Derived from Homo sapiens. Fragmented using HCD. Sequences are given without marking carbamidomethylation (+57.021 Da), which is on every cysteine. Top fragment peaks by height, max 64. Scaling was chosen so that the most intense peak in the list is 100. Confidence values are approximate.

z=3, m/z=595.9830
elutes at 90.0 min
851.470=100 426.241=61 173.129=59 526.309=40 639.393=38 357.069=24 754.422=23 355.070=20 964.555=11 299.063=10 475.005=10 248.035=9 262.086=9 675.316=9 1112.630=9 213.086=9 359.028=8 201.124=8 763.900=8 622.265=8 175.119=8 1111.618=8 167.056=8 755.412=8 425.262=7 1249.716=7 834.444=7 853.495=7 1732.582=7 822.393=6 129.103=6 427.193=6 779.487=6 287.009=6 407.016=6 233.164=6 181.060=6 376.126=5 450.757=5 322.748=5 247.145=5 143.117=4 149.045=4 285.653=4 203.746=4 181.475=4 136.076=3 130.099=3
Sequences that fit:
1. SINM[Oxidation]NVFLPDITHLR 99%
Modified residues: oxidation on M4
Bond coverage: 9 of 14
Protein match: Krueppel-like factor 5 (KLF5, Q13887)
Position in protein: 133-147
Organism: Homo sapiens
Peaks accounted for:
y1: 175.119
y3: 425.262
y4: 526.309
y5: 639.393
y6: 754.422
y7: 851.470
y7++: 426.241
y8: 964.555
y9: 1111.618
b2: 201.124
b6: 675.316
y7-NH3: 834.444
a2: 173.129
internal PD: 213.086
internal VF: 247.145
internal NM[Oxidation]: 262.086
internal NM[Oxidation]N: 376.126
y9 isotope: 1112.630